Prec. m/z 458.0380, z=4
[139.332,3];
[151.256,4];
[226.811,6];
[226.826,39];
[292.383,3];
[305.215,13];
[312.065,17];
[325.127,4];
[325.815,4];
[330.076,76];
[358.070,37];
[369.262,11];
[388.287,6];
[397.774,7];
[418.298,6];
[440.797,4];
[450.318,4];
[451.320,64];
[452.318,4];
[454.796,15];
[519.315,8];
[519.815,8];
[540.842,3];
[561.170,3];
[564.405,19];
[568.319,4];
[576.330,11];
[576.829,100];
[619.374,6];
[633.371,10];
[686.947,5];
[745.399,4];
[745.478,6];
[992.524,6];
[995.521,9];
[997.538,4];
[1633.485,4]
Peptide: [+304.2071]-K[+304.2071]GNEDLLK[+304.2071], 0.99
Mods: a TMTpro tag on the N-terminus, a TMTpro tag on K1 and a TMTpro tag on K8
Elemental formula: C63[13C]21H144N14[15N]6O23
Monoisotopic mass: 1828.1240 Da
Precursor mass error: -0.6 ppm
Matched intensity: 48%
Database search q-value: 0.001
Measured neutral mass: 1828.123 Da
Assigned peaks: cleaved tag at 305.22, b_1^2 at 369.26, b_2^2 at 397.77, y_1 at 451.32, b_3^2 at 454.80, b_4^2 at 519.32, b_4^2 13C at 519.82, y_2 at 564.41, b_5-NH3^2 at 568.32, b_5^2 at 576.83, b_6^2 at 633.37

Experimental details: Digestion: trypsin. Recorded on Orbitrap Fusion Lumos.